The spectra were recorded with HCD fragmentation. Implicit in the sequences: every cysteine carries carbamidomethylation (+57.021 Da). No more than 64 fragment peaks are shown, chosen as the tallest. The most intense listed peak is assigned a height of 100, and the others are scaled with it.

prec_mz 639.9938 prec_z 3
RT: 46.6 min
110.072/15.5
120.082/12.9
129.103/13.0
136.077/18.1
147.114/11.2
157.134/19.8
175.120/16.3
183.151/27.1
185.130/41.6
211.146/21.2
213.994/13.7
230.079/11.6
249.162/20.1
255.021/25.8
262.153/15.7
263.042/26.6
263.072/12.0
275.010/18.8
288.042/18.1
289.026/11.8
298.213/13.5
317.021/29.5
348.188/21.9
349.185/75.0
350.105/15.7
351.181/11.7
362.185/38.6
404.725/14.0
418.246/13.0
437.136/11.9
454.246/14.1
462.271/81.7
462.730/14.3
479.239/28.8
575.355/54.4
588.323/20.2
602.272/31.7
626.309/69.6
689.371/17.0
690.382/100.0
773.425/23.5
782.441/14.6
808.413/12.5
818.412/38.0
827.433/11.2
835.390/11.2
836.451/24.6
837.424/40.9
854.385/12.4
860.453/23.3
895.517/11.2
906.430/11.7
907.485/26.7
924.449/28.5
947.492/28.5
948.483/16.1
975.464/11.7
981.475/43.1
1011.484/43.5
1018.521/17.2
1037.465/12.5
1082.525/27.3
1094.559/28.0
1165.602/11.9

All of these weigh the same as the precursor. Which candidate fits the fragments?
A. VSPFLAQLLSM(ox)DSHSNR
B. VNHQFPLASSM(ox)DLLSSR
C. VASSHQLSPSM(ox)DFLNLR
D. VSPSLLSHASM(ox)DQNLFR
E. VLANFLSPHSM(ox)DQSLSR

Candidate B, VNHQFPLASSM(ox)DLLSSR.

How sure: 0.99
Peak labels:
m/z 175.120: y_1 +R
m/z 262.153: y_2 +S
m/z 349.185: y_3 +S
m/z 462.271: y_4 +L
m/z 575.355: y_5 +L
m/z 690.382: y_6 +D
m/z 837.424: y_7 +M(ox)
m/z 924.449: y_8 +S
m/z 462.730: y_8++
m/z 1011.484: y_9 +S
m/z 1082.525: y_10 +A
m/z 351.181: b_3 +VNH
m/z 479.239: b_4 +Q
m/z 626.309: b_5 +F
m/z 362.185: b_6++ +P
m/z 836.451: b_7 +L
m/z 907.485: b_8 +A
m/z 454.246: b_8++
m/z 773.425: y_7-CH4SO
m/z 860.453: y_8-CH4SO
m/z 947.492: y_9-CH4SO
m/z 1018.521: y_10-CH4SO
m/z 157.134: int(LA-CO)
m/z 183.151: int(PL-CO)
m/z 185.130: int(LA)
m/z 211.146: int(PL)
m/z 263.072: int(M(ox)D)
m/z 350.105: int(SM(ox)D)
m/z 437.136: int(SSM(ox)D)
m/z 110.072: H immonium
m/z 120.082: F immonium